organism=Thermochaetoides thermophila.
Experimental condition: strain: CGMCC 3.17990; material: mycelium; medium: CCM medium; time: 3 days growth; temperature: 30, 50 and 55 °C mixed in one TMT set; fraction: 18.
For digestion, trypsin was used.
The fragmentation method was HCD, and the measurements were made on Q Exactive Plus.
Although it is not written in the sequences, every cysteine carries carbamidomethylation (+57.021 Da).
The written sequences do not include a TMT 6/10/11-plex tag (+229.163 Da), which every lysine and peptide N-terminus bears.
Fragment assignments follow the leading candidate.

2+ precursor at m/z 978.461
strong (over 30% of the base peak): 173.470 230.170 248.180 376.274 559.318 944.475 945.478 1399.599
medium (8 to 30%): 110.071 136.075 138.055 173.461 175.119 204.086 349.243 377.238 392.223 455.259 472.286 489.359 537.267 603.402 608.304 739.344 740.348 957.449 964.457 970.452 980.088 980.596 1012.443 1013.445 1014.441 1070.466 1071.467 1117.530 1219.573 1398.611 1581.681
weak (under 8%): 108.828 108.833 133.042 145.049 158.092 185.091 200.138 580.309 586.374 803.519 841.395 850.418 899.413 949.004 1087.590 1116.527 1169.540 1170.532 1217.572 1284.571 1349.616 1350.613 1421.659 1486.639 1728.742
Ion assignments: y1 (175.12) | y4 (472.29) | y5 (559.32) | y9 (944.48) | y11 (1116.53) | y12 (1217.57) | b1 (377.24) | b2 (537.27) | b3 (608.30) | b4 (739.34) | b7 (1012.44) | b13 (1581.68) | y1-NH3 (158.09) | y4-NH3 (455.26) | a1 (349.24) | a3 (580.31) | immonium C(cam) (133.04) | tag ion (230.17) | y9+i (945.48)
Peptide candidates: {"FCAMTGDGVNDSPSLR": "99%"}
PTMs: only the fixed ones; Elemental formula: C78[13C]4H131N22[15N]O28S2; Calculated mass: 1954.9080 Da; Bond coverage: 10 of 15; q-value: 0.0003; Neutral mass: 1954.907 Da; Stretches of unproven order: G6-D7, G8-D11, S14-L15